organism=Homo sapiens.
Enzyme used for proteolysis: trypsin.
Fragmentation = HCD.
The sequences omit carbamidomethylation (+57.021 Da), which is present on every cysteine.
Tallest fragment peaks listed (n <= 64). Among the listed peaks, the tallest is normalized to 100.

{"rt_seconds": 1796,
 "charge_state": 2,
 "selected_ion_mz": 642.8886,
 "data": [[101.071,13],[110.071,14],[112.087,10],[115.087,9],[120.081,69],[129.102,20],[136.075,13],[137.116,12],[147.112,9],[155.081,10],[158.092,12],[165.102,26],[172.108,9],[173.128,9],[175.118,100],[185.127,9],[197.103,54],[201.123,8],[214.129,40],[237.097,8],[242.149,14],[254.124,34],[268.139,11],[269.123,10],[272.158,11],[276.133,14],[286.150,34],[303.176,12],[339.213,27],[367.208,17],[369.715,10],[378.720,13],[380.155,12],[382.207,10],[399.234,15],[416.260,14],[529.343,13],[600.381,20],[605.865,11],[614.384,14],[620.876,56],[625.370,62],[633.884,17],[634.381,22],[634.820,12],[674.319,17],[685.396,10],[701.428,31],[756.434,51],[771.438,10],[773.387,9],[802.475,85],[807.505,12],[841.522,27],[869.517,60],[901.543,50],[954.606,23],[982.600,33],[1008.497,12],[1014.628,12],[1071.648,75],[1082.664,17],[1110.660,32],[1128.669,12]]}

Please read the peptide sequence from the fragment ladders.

At charge 2+, a precursor m/z of 642.8886 gives a neutral mass of 1283.763 Da.

y ions: C-terminus first, starting mass water plus a proton (19.018):
y1 175.118: +156.100 = R
y2 303.176: +128.058 = Q
y3 416.260: +113.084 = L/I
y4 529.343: +113.083 = L/I
y5 600.381: +71.038 = A
y6 701.428: +101.047 = T
y7 802.475: +101.047 = T
y8 901.543: +99.068 = V
y9 1014.628: +113.085 = L/I
y10 1071.648: +57.020 = G
Last y -> MH+ (whole peptide): 213.12 = a gap (could be G + R, or N + V, in either order)

The b series is read from the N-terminus and starts from a proton (1.007):
b2 214.129: +213.122 = a gap (could be G + R, or N + V, in either order)
b ion 685.396: +471.267 = a gap of unknown composition
b ion 756.434: +71.038 = A
b ion 869.517: +113.083 = L/I
b ion 982.600: +113.083 = L/I
b ion 1110.660: +128.060 = Q
How far from the last b ion to MH+ minus water? 156.10 = R

These steps get as far as <gap 213.122>GLVTTALLQR, leaving the gaps open. Read L as L or I.

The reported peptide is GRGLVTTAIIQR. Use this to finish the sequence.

213.122: GR, 213.123 by calculation
Peptide mass: 1283.767 Da (calculated).

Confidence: confident, 99%
Marked peaks: 101.071 (Imm-Q), 112.087 (Imm-R-NH3), 158.092 (y1-NH3), 173.128 (int(VT-CO)), 175.118 (y1), 185.127 (int(AI)), 197.103 (b2-NH3), 201.123 (int(VT)), 214.129 (b2), 242.149 (int(IQ)), 254.124 (b3-NH3), 286.150 (y2-NH3), 303.176 (y2), 367.208 (b4-NH3), 369.715 (b8-H2O++), 378.720 (b8++), 399.234 (y3-NH3), 416.260 (y3), 529.343 (y4), 600.381 (y5), 605.865 (y11-NH3++), 614.384 (y11++), 633.884 (parent-H2O++), 634.381 (parent-NH3++), 685.396 (b7), 701.428 (y6), 756.434 (b8), 802.475 (y7), 841.522 (a9), 869.517 (b9), 901.543 (y8), 954.606 (a10), 982.600 (b10), 1014.628 (y9), 1071.648 (y10), 1082.664 (a11), 1110.660 (b11)